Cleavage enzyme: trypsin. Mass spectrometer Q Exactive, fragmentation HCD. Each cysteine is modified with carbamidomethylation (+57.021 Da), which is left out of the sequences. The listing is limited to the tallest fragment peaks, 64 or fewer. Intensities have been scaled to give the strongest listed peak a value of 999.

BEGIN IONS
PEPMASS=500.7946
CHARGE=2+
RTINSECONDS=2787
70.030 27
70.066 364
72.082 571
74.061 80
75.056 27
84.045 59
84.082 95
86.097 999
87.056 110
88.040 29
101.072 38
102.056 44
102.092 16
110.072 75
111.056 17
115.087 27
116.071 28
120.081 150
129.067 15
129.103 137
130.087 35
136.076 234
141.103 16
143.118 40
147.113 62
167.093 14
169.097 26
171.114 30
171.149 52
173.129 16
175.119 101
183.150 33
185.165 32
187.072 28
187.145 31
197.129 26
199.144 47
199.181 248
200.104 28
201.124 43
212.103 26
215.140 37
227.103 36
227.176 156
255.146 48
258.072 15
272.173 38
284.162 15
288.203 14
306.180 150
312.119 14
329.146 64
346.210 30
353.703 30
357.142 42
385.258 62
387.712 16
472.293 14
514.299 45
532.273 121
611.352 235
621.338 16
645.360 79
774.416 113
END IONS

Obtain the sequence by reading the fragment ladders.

Neutral mass 999.575 Da (precursor m/z 500.7946, 2+).

y ladder, starting at 19.018 for water plus a proton, read from the C-terminus:
y1 175.119: +156.101 = R
y2 272.173: +97.054 = P
y3 385.258: +113.085 = L/I
y4 514.299: +129.041 = E
y5 611.352: +97.053 = P
y6 774.416: +163.064 = Y
End of the y ladder to MH+: 226.17 = a mass that would fit L/I + L/I

Combined: [226.17]YPELPR. These steps give only the mass of each gap. Mass does not tell L from I, so L stands for either.

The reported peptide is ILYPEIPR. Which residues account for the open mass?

226.17 = IL (calculated 226.168)
Peptide mass: 999.575 Da (calculated).

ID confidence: 0.99
Interpreted peaks: imm. P (70.07), imm. E-H2O (84.05), imm. L/I (86.10), imm. E (102.06), imm. Y (136.08), y1 (175.12), a2 (199.18), int(PE) (227.10), b2 (227.18), y2-NH3 (255.15), y2 (272.17), y5++ (306.18), y3 (385.26), y6++ (387.71), y4 (514.30), y5 (611.35), y6 (774.42)